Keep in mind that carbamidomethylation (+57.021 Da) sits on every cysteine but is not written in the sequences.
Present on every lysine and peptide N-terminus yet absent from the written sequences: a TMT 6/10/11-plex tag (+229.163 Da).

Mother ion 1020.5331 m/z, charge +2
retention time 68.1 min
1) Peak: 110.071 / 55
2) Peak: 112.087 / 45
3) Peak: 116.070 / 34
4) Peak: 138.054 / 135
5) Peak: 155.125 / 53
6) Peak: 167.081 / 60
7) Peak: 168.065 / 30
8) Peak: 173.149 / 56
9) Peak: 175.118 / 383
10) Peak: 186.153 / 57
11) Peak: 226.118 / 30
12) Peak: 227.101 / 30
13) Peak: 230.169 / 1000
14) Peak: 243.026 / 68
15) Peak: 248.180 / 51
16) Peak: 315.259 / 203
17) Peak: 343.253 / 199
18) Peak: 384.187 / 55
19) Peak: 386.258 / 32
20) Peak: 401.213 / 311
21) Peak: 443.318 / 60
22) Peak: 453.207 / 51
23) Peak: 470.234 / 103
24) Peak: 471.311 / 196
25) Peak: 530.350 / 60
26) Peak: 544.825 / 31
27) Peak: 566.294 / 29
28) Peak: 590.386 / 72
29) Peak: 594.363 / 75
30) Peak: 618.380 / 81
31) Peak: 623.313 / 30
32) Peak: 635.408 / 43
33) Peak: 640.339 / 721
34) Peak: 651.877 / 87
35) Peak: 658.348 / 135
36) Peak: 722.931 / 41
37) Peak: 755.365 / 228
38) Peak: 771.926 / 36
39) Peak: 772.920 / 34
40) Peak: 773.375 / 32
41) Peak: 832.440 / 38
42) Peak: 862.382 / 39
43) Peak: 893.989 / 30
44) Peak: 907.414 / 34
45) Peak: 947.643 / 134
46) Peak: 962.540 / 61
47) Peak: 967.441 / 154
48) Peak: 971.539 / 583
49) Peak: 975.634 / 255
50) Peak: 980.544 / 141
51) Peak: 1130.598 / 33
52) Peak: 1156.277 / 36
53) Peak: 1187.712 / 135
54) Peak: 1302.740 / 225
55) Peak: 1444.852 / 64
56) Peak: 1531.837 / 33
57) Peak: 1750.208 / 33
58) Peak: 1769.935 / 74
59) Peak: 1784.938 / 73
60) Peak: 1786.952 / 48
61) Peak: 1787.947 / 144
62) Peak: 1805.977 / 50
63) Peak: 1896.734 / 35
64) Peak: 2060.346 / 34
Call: IQFKPDDGIS(ph)PER - very strong, 99%
Modified residues: phosphorylation on S10; Monoisotopic mass: 2039.0495 Da; Mass error: +1.1 ppm; Matched intensity: 71%; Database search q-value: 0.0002; Observed mass: 2039.052 Da; Residues whose order the peaks leave open: P5-D6, G8-S10, P11-E12
What each peak is:
R-NH3 immonium	112.087
y1	175.118
internal PE	227.101
intact tag	230.169
a1	315.259
b1	343.253
y3-NH3	384.187
y3	401.213
a2	443.318
y4-H3PO4	470.234
b2	471.311
a3	590.386
b6 2+	594.363
b3	618.380
y6-H3PO4	640.339
b7 2+	651.877
y7-H3PO4	755.365
a4	947.643
y9-H3PO4	967.441
parent-H3PO4 2+	971.539
b4	975.634
b6	1187.712
b7	1302.740

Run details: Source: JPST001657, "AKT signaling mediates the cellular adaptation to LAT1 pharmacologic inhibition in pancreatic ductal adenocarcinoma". The sample was sourced from Homo sapiens. Digestion protease: trypsin. Spectra were acquired on Q Exactive.